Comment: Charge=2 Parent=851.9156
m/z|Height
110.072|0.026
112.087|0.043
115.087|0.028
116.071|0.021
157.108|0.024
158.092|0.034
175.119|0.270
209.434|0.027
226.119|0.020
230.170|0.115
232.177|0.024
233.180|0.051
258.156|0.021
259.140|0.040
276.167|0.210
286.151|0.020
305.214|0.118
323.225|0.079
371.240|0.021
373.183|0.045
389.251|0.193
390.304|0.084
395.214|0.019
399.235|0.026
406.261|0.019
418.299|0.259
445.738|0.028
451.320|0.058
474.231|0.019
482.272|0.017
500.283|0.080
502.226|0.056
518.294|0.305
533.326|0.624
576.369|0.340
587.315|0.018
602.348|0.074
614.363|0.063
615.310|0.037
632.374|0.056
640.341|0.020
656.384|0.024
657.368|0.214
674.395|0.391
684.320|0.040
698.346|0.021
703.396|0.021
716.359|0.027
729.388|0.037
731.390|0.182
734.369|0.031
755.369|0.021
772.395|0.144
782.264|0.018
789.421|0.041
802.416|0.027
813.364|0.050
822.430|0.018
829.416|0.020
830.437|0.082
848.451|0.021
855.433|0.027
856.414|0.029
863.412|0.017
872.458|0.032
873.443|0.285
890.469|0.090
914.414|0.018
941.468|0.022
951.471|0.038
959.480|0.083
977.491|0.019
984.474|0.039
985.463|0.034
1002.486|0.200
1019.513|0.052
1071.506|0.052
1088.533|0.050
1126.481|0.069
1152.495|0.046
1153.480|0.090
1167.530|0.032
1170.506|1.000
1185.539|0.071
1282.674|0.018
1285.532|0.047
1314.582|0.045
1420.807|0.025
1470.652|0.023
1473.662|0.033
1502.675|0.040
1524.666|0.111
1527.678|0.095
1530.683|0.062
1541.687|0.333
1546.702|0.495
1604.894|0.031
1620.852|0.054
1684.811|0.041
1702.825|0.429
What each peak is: y_1+ 175.12 | y_2+ 276.17 | y_3+ 389.25 | y_4+ 518.29 | y_5+ 674.40 | y_6+ 789.42 | y_6++ 395.21 | y_7+ 890.47 | y_7++ 445.74 | y_8+ 1019.51 | y_9+ 1170.51 | y_10+ 1285.53 | b_1+ 418.30 | b_2+ 533.33 | b_3+ 684.32 | b_4+ 813.36 | b_5+ 914.41 | b_7+ 1185.54 | b_8+ 1314.58 | y_1-H2O+ 157.11 | y_1-NH3+ 158.09 | y_2-H2O+ 258.16 | y_2-NH3+ 259.14 | y_3-H2O+ 371.24 | y_4-H2O+ 500.28 | y_5-H2O+ 656.38 | y_5-NH3+ 657.37 | y_6-NH3+ 772.40 | y_7-H2O+ 872.46 | y_7-NH3+ 873.44 | y_8-NH3+ 1002.49 | y_9-H2O+ 1152.50 | y_9-NH3+ 1153.48 | b_7-H2O+ 1167.53 | a_1+ 390.30 | prec+ 1702.83 | internal-RE 286.15 | internal-TDR 373.18 | internal-REI 399.24 | internal-ETDR 502.23 | imm(R-NH3) 112.09 | intact tag 305.21
Assignment: (+304.21)-LDC(+47.98)ETDREITR (0.90)
Elemental formula: C61[13C]7H116N18[15N]2O28S | Monoisotopic mass: 1701.8164 Da | Error: +0.1 ppm | Explained intensity: 63% | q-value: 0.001 | From protein: Ras-related protein Rab-12 (RAB12, Q6IQ22) | Observed mass: 1701.817 Da | Order not shown by the fragments: none

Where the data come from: Sample source (organism): Homo sapiens. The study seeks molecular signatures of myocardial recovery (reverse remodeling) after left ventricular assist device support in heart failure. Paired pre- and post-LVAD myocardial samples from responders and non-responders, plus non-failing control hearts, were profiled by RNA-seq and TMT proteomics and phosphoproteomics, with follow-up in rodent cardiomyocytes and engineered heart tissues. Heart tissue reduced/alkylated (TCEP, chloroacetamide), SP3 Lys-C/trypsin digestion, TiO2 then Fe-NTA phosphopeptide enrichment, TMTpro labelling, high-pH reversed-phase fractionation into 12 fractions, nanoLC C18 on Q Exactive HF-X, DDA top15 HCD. Protease: trypsin. Spectrometer: Q Exactive HF-X. Fragment m/z values are singly charged equivalents where a charge could be assigned, and as recorded otherwise.